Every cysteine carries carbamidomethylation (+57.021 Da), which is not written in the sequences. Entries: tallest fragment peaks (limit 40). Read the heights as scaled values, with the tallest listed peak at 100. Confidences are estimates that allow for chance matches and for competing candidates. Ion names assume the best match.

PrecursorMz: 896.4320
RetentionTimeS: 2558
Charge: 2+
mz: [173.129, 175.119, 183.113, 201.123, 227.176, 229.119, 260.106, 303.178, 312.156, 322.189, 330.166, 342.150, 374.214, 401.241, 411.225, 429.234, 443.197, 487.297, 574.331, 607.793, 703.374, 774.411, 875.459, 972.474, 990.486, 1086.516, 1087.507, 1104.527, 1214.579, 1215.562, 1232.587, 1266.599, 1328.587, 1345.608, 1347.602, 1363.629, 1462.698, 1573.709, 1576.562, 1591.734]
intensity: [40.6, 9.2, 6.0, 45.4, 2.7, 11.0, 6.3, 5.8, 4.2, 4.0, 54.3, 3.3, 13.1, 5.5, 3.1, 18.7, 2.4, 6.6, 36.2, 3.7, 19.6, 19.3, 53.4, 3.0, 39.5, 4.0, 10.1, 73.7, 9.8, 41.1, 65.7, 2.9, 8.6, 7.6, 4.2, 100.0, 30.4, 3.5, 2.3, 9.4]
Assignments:
- y1 +R, 175.119
- y2 +Q, 303.178
- y3 +A, 374.214
- y4 +L, 487.297
- y5 +S, 574.331
- y6 +E, 703.374
- y7 +A, 774.411
- y8 +T, 875.459
- y9 +D, 990.486
- y10 +N, 1104.527
- y11 +Q, 1232.587
- y12 +M, 1363.629
- y13 +V, 1462.698
- y14 +E, 1591.734
- b2 +TV, 201.123
- b3 +E, 330.166
- b4 +V, 429.234
- y9-H2O, 972.474
- y10-H2O, 1086.516
- y10-NH3, 1087.507
- y11-H2O, 1214.579
- y11-NH3, 1215.562
- y11-H2O^2+, 607.793
- y12-H2O, 1345.608
- b2-H2O, 183.113
- b3-H2O, 312.156
- b4-H2O, 411.225
- a2, 173.129
- a4, 401.241
- VE internal, 229.119
- MQ internal, 260.106
Proposed sequence: TVEVMQNDTAESLAQR
Assignment confidence: 99%
PTMs: none
Share of listed intensity explained: 96%
Backbone bonds with an ion: 14 of 15
Source protein: Phosphoribosylglycinamide formyltransferase (purN, A0A0B7GRV5)
Position in protein: 158-173
Neutral mass: 1790.849 Da
Order not fixed by the main ion series: T1-V2

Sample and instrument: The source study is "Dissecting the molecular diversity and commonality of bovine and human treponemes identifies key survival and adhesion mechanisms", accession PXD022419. Sample details: organism: Treponema phagedenis; material: cell pellet. Protein cleavage by trypsin. Spectra from Q Exactive.